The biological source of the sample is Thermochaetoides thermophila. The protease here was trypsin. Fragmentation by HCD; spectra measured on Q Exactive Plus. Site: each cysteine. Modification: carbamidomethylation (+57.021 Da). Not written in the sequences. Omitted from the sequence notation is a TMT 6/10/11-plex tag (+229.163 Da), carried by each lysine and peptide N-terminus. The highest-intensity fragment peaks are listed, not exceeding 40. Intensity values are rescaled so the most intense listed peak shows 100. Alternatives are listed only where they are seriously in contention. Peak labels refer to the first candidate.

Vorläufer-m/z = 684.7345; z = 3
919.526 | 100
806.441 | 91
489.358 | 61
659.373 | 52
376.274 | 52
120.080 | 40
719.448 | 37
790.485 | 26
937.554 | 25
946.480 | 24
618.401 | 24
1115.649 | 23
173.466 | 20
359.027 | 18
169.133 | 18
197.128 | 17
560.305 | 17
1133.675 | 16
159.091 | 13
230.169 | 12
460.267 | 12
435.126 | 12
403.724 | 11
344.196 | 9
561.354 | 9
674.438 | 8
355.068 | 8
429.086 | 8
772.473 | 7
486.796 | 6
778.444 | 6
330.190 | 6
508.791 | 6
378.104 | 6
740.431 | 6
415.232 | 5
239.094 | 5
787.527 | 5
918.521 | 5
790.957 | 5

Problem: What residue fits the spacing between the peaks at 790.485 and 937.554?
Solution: Subtraction gives 147.069, which matches the residue mass of phenylalanine (F) (147.068).

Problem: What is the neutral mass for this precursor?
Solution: Take the m/z, subtract 1.00728, multiply what remains by 3, and you get 2051.182 Da.

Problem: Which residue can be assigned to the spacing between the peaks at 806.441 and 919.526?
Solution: Difference 113.085, in line with leucine or isoleucine (L/I) (residue mass 113.084).

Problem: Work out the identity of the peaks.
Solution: 120.080 (immonium F); 169.133 (int PV-CO); 197.128 (int PV); 230.169 (whole tag); 344.196 (int PVF); 376.274 (y1); 415.232 (int PVFA); 489.358 (y2); 560.305 (b3); 618.401 (y3); 659.373 (b4); 719.448 (y4); 772.473 (y5-H2O); 778.444 (a5); 790.485 (y5); 806.441 (b5); 919.526 (b6); 937.554 (y6); 1115.649 (b8); 1133.675 (y8)

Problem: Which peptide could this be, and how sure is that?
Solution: ACVVFLPVFATELK
ID confidence: 99%

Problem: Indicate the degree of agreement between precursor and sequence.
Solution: A theoretical m/z of 684.7371 puts the error at -3.8 ppm.

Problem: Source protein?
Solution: Squalene monooxygenase (CTHT_0032780, G0S5A1, Chaetomium thermophilum), residues 486 to 499.

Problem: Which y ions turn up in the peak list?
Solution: y1, y2, y3, y4, y5, y6 and y8.